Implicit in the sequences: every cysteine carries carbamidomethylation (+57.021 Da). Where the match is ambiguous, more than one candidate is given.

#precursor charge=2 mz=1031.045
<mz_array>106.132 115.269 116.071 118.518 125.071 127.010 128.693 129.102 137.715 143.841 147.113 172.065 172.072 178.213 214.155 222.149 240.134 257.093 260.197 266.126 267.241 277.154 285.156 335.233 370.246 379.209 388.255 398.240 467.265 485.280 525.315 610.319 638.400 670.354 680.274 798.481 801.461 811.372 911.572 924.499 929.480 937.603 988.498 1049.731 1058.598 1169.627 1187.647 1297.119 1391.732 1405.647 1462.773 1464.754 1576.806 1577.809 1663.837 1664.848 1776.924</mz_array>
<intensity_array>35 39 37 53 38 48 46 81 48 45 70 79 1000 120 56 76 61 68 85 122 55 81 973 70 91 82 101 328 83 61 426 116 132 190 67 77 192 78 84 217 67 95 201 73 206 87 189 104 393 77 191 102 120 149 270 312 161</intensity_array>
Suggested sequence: (ac)-Q(deam)IISNAGFEGSIYIHQIK, 0.85
Mods: acetylation on the N-terminus and deamidation on Q1; Calculated monoisotopic mass: 2060.0579 Da; Share of listed intensity explained: 43%; Neutral mass: 2060.075 Da; Order not shown by the fragments: Q1-I2, G7-F8, G10-I12
Matched peaks:
- 129.102: y1-18
- 147.113: y1
- 260.197: y2
- 266.126: internal-HQ
- 277.154: internal-IY
- 370.246: y3-18
- 379.209: internal-IHQ
- 388.255: y3
- 525.315: y4
- 638.400: y5
- 801.461: y6
- 1058.598: y9
- 1169.627: y10-18
- 1187.647: y10
- 1391.732: y12
- 1405.647: b13-18
- 1462.773: y13
- 1576.806: y14
- 1577.809: y14 iso1
- 1663.837: y15
- 1664.848: y15 iso1
- 1776.924: y16

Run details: The sample was taken from Borreliella burgdorferi. Conditions of this sample: run type: fraction series; strain: B31-5A4; extract: total proteome, high pH reversed-phase fractionation; fraction: fraction 9.